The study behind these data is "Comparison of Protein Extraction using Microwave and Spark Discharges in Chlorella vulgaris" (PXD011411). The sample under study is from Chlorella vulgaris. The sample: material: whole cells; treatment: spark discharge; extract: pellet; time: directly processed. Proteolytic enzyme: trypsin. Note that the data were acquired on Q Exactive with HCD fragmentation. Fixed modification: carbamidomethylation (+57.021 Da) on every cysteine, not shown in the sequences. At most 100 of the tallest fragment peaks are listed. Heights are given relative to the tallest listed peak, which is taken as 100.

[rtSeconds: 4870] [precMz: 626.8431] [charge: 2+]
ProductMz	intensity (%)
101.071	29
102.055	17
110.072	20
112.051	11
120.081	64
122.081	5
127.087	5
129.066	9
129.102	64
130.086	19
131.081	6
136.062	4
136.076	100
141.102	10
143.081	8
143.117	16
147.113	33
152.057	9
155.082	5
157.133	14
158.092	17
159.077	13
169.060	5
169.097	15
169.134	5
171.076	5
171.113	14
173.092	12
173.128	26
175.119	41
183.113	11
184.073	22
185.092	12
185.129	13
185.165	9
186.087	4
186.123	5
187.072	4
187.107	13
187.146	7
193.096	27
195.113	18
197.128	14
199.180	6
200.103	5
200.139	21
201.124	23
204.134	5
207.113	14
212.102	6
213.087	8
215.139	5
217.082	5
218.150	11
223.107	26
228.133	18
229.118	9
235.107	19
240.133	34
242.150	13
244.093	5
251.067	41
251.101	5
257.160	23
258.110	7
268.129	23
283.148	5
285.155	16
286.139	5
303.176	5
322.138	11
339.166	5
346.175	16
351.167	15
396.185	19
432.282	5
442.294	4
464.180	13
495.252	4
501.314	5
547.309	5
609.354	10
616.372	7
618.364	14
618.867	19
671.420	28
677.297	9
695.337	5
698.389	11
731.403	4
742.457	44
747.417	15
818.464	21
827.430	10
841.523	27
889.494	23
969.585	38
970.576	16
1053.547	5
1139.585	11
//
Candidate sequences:
  ISYAASLDTLAK (confidence 99%)
Monoisotopic mass: 1251.6711 Da
Precursor error: +0.5 ppm
Bond coverage: 9 of 11
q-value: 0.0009
Protein match: Aminotransferase class I/classII large domain-containing protein (D9Q98_003362, A0A9D4TSH0)
Precursor neutral mass: 1251.672 Da
Stretches of unproven order: S6-L7, T9-L10
Annotated peaks: 129.102 is y1-H2O; 130.086 is y1-NH3; 136.076 is immonium Y; 147.113 is y1; 173.128 is a2; 183.113 is b2-H2O; 200.139 is y2-H2O; 201.124 is b2; 218.150 is y2; 322.138 is internal SYA; 346.175 is b3-H2O; 432.282 is y4; 547.309 is y5; 747.417 is y7; 818.464 is y8; 889.494 is y9; 1139.585 is y11